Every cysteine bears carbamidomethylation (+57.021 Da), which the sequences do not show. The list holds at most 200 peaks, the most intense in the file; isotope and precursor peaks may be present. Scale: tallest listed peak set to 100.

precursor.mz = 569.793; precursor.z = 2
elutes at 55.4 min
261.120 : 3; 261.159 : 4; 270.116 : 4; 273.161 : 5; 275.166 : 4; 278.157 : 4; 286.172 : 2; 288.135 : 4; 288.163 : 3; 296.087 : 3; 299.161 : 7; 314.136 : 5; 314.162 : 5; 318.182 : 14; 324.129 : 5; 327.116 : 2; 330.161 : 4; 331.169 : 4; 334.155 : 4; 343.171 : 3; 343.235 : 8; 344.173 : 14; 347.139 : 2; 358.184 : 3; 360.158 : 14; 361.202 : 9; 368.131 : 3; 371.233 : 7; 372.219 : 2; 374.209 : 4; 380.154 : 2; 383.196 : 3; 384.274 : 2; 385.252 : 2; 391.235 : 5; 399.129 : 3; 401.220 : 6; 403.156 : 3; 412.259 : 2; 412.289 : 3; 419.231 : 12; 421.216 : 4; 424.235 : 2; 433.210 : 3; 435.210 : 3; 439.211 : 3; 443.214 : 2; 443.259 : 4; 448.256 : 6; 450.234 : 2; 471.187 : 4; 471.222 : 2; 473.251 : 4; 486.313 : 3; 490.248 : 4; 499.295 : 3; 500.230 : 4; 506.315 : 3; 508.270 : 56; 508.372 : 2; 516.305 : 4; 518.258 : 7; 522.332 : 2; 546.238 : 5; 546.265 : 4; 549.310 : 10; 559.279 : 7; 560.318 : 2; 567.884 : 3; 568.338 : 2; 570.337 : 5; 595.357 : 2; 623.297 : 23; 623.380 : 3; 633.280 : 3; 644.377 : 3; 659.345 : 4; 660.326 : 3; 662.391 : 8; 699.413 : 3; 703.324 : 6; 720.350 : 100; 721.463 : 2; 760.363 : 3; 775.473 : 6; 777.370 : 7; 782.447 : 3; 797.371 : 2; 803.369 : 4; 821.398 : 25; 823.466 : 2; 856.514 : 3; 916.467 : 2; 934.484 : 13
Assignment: GFLTPDFWR (confidence 99%)
Mods: none
Molecular formula: C56H75N13O13
Precursor neutral mass: 1137.571 Da
Cleavage: one end was not made by the enzyme
Order not shown by the fragments: G1-F2, W8-R9
Peak annotations:
720.350: y5
508.270: y3
821.398: y6
623.297: y4
344.173: y2-NH3
360.158: int(PDF)
318.182: b3
934.484: y7
419.231: b4
361.202: y2
401.220: b4-H2O
703.324: y5-NH3
546.238: int(PDFW)
391.235: a4
314.136: int(TPD)
261.159: int(FL)
334.155: int(FW)
916.467: y7-H2O

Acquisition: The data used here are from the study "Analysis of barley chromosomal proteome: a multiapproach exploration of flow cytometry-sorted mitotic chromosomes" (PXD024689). The biological source of the sample is Hordeum vulgare. Sample details: strain: Morex. Protease used: trypsin. Data were collected on maXis.